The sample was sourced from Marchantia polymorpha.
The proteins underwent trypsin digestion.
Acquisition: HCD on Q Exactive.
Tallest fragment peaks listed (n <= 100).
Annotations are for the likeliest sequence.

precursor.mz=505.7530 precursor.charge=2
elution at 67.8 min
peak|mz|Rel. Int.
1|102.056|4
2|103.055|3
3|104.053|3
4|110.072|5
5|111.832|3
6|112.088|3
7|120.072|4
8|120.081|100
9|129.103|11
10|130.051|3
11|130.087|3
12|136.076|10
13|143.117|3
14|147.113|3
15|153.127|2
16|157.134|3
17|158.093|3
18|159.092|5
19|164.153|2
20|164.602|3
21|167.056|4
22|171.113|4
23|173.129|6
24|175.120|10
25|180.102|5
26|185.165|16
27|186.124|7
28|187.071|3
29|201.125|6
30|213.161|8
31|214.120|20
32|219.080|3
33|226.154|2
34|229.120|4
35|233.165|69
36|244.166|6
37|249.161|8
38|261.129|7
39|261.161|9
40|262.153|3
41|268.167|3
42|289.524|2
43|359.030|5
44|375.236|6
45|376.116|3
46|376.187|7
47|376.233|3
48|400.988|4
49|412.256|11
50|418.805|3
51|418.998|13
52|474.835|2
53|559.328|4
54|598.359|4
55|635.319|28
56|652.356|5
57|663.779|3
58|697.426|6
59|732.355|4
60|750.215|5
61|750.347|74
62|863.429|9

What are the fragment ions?
y1 175.120, y2 262.153, y3 375.236, y5 635.319, y6 750.347, y7 863.429, b2 261.161, b3 376.187, y1-NH3 158.093, a2 233.165, LS-CO internal 173.129, LS internal 201.125, LD internal 229.120, DME internal 376.116, E immonium 102.056, M immonium 104.053, R-NH3 immonium 112.088, F immonium 120.081

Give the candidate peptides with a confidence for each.
FLDMELSR
Match probability: 99%
Not ruled out: nothing close

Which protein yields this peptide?
26S proteasome regulatory subunit RPN7 (AXG93_2018s1130, A0A176WFP0), residues 331 to 338.

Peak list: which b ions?
b2 and b3.